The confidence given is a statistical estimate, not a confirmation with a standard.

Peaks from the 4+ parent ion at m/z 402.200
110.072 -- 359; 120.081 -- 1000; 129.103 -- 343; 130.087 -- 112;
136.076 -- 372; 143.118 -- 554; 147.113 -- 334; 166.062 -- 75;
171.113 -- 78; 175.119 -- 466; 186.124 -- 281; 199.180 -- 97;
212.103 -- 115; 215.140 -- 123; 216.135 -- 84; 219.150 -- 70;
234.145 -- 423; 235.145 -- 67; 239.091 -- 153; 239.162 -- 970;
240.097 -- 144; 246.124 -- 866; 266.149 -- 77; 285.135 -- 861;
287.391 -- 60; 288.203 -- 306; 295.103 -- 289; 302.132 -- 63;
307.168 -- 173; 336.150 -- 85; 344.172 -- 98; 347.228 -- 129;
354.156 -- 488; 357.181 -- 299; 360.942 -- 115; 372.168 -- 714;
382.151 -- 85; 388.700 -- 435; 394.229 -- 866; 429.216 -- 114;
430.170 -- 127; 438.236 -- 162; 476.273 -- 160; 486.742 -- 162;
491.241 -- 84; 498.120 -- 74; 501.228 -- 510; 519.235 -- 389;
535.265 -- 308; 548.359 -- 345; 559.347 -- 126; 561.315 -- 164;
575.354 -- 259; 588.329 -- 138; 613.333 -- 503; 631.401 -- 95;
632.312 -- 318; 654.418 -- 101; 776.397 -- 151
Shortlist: {"FHSFPNVYHELSK isolated at M+1": "favoured", "FHSFPN(+0.98)VYHELSK": "outside chance"}
Protein's organism: Homo sapiens
Measured neutral mass: 1604.771 Da (M+1 peak)
Marked peaks under the best match: 147.113 [y1+], 234.145 [y2+], 347.228 [y3+], 476.273 [y4+], 613.333 [y5+], 307.168 [y5++], 776.397 [y6+], 388.700 [y6++], 438.236 [y7++], 285.135 [b2+], 372.168 [b3+], 519.235 [b4+], 129.103 [y1-H2O+], 130.087 [y1-NH3+], 216.135 [y2-H2O+], 486.742 [y8-NH3++], 535.265 [y9-NH3++], 354.156 [b3-H2O+], 501.228 [b4-H2O+], 344.172 [a3+], 491.241 [a4+], 212.103 [internal-PN], 430.170 [internal-YHE], 110.072 [imm. H], 120.081 [imm. F], 136.076 [imm. Y]

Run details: Organism of origin: Homo sapiens. The digestion used trypsin. Fragmentation technique: HCD.